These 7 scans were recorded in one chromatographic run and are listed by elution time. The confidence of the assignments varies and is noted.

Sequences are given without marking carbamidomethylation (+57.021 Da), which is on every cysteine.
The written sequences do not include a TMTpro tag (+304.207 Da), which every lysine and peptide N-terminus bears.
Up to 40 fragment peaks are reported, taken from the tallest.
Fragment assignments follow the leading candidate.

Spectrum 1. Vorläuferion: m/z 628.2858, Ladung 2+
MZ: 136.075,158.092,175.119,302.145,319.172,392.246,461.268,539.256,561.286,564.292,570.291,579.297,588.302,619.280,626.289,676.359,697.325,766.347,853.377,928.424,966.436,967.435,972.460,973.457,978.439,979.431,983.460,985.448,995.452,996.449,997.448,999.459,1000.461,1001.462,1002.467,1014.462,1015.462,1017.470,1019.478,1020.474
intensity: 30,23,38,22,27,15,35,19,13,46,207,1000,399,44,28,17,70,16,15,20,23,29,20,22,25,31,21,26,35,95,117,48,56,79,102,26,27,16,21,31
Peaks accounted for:
175.12: y1
319.17: y3
539.26: y5
626.29: y6
697.33: y7
392.25: b1
158.09: y1-NH3
302.15: y3-NH3
766.35: y8-H3PO4
461.27: b2-H3PO4
676.36: b5-H3PO4
579.30: parent-H3PO4²⁺
619.28: parent-H2O²⁺
136.08: imm(Y)
First choice: SS(ph)ASGYGSR (strong)
Matched intensity: 47%; Cleavages seen: 6 of 8; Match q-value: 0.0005; Neutral mass: 1254.557 Da

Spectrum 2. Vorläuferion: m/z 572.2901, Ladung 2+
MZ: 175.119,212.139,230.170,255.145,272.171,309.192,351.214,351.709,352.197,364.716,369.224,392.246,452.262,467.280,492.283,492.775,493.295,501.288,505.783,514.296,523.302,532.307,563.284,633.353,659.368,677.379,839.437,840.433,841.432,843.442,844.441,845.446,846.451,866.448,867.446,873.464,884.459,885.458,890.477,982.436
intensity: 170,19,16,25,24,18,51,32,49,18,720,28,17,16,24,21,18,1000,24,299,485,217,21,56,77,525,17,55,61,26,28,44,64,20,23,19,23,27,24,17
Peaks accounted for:
175.12: y1
272.17: y2
369.22: y3
392.25: b1
493.30: b2
255.15: y2-NH3
351.21: y3-H2O
352.20: y3-NH3
452.26: y4-H3PO4
677.38: b4-H3PO4
523.30: parent-H3PO4²⁺
563.28: parent-H2O²⁺
First choice: STTT(ph)PPR (strong); alternatively STT(ph)TPPR (very weak)
The fragments leave the site open.
Matched intensity: 48%; Cleavages seen: 5 of 6; Neutral mass: 1142.566 Da

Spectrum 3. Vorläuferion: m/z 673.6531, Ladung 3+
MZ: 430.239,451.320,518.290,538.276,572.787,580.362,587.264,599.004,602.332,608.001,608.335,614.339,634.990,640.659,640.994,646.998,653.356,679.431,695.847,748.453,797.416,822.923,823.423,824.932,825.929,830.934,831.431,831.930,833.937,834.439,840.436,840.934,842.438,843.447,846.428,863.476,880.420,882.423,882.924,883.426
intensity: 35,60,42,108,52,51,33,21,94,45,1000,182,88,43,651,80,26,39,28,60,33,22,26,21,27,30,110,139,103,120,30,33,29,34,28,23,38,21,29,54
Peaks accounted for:
451.32: y1
580.36: y2
679.43: y3
846.43: y4
587.26: b8²⁺
748.45: y4-H3PO4
863.48: y5-H3PO4
653.36: y9-H3PO4²⁺
518.29: b3-H3PO4
430.24: b6-H3PO4²⁺
538.28: b8-H3PO4²⁺
640.99: parent-H3PO4³⁺
First choice: SGS(ph)QGRTDS(ph)VEK (weak); alternatively S(ph)GSQGRTDS(ph)VEK (weak)
The fragments leave the site open.
Neutral mass: 2017.937 Da

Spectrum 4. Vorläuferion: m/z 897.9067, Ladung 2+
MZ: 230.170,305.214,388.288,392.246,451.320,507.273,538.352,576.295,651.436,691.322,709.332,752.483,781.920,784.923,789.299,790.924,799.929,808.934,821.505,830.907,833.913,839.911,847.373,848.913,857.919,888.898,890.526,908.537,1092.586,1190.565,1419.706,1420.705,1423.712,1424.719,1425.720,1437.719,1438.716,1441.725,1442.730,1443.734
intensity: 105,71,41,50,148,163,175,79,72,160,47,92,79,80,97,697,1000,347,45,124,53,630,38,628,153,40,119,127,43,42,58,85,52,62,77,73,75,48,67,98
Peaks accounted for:
451.32: y1
538.35: y2
651.44: y3
752.48: y4
392.25: b1
507.27: b2
789.30: b4
821.51: y5-H3PO4
908.54: y6-H3PO4
1190.57: y8-H3PO4
576.30: b3-H3PO4
691.32: b4-H3PO4
848.91: parent-H3PO4²⁺
888.90: parent-H2O²⁺
305.21: intact tag
First choice: SDS(ph)DSS(ph)TLSK (moderate); alternatively SDS(ph)DS(ph)STLSK (very weak)
The fragments leave the site open.
Neutral mass: 1793.799 Da

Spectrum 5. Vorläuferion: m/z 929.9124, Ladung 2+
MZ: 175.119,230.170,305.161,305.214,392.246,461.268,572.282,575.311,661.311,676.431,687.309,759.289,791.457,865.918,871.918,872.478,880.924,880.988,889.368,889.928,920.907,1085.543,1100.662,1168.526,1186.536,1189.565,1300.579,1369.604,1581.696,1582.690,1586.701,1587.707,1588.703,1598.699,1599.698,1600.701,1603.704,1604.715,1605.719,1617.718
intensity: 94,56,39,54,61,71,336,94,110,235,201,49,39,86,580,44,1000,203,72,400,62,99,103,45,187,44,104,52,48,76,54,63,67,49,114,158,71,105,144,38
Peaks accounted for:
175.12: y1
572.28: y4
687.31: y5
889.37: y7
1186.54: y10
1300.58: y11
392.25: b1
305.16: y2-NH3
1168.53: y10-H2O
1369.60: y12-H3PO4
461.27: b2-H3PO4
575.31: b3-H3PO4
872.48: b6-H3PO4
1189.57: b9-H3PO4
880.92: parent-H3PO4²⁺
920.91: parent-H2O²⁺
305.21: intact tag
First choice: SS(ph)NPSISDDSYFR (very strong)
Matched intensity: 47%; Cleavages seen: 7 of 12; Neutral mass: 1857.810 Da

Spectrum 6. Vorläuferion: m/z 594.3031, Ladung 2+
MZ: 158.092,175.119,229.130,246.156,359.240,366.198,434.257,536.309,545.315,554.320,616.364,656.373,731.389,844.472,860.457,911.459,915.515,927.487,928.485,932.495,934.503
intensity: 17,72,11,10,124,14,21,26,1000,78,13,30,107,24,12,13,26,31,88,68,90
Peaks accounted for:
175.12: y1
246.16: y2
359.24: y3
434.26: b1
158.09: y1-NH3
229.13: y2-NH3
656.37: y6-H3PO4
616.36: b3-H3PO4
731.39: b4-H3PO4
844.47: b5-H3PO4
915.52: b6-H3PO4
545.32: parent-H3PO4²⁺
First choice: ELS(ph)DLAR (weak); alternatively EIS(ph)DIAR (weak)
Leucine and isoleucine cannot be told apart here.
Neutral mass: 1186.592 Da

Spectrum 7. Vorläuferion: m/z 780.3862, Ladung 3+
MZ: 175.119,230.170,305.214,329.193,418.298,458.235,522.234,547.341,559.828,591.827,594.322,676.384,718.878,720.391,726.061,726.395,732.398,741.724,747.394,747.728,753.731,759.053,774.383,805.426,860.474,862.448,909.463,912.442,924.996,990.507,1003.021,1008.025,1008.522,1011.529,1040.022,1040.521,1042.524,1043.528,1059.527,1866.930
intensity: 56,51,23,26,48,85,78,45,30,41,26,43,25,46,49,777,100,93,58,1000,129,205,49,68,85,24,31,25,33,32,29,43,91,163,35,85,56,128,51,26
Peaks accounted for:
175.12: y1
522.23: y4
591.83: y7²⁺
418.30: b1
547.34: b2
676.38: b3
805.43: b4
862.45: b5
990.51: b6
909.46: b10²⁺
329.19: y3-CH4SO
458.24: y4-CH4SO
559.83: y7-CH4SO²⁺
718.88: y10-H3PO4²⁺
912.44: y13-H3PO4²⁺
1059.53: b7-H3PO4
860.47: b10-H3PO4²⁺
925.00: b11-H3PO4²⁺
747.73: parent-H3PO4³⁺
759.05: parent-CH4SO³⁺
774.38: parent-H2O³⁺
305.21: intact tag
First choice: LEEEGQS(ph)LKDEM(ox)AR (very strong)
Matched intensity: 51%; Cleavages seen: 9 of 13; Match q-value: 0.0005; Neutral mass: 2338.137 Da

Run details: Origin (species): Homo sapiens. Experimental condition: run type: fraction series; extract: Fe-NTA phosphopeptide enrichment; fraction: 19. Enzyme used for proteolysis: trypsin. These are HCD spectra acquired on Orbitrap Ascend.